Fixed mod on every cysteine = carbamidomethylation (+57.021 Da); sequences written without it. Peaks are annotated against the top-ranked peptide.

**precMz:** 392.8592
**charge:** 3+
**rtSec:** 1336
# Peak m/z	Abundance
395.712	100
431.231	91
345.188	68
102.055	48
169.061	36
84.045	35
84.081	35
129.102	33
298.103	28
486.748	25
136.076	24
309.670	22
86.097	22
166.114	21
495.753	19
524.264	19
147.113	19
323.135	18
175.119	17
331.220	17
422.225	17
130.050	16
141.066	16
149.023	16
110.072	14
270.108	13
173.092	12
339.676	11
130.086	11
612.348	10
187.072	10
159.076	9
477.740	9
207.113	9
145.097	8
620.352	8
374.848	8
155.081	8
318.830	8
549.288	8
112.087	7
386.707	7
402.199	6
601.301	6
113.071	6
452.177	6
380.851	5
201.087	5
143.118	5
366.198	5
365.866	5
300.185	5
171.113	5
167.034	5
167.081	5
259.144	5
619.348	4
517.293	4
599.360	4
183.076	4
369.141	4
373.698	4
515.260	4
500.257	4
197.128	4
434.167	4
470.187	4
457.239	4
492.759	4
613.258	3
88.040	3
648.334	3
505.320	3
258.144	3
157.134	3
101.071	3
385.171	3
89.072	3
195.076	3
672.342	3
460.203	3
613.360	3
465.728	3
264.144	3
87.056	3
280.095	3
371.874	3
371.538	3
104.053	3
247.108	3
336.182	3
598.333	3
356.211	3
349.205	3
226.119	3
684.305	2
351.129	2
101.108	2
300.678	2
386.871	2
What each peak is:
* 175.119 = y1 +R
* 331.220 = y2 +R
* 166.114 = y2²⁺
* 259.144 = y4²⁺ +AD
* 309.670 = y5²⁺ +T
* 345.188 = y6²⁺ +A
* 395.712 = y7²⁺ +T
* 431.231 = y8²⁺ +A
* 495.753 = y9²⁺ +E
* 524.264 = y10²⁺ +G
* 187.072 = b2 +EG
* 500.257 = y4-NH3
* 601.301 = y5-NH3
* 672.342 = y6-NH3
* 336.182 = y6-H2O²⁺
* 386.707 = y7-H2O²⁺
* 422.225 = y8-H2O²⁺
* 486.748 = y9-H2O²⁺
* 515.260 = y10-H2O²⁺
* 169.061 = b2-H2O
* 298.103 = b3-H2O
* 369.141 = b4-H2O
* 470.187 = b5-H2O
* 102.055 = a1
* 159.076 = a2
* 145.097 = internal AT-CO
* 155.081 = internal AT-H2O
* 173.092 = internal AT
* 183.076 = internal EA-H2O
* 201.087 = internal EA
* 84.045 = immonium E-H2O
* 88.040 = immonium D
* 112.087 = immonium R-NH3
Best candidate: EGEATATADRR
Match probability: 99%
PTMs: none
Formula: C45H77N17O20
Theoretical neutral mass: 1175.5531 Da
Explained intensity: 59%
Backbone bonds with an ion: 9 of 10
Protein: Protein AHNAK2 (AHNAK2, Q8IVF2)
Residues: 614-624
Taxon: Homo sapiens
Neutral mass: 1175.556 Da

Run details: The sample analysed here came from Homo sapiens. Recorded for this sample: material: glioblastoma cell line cells. The method of fragmentation was HCD.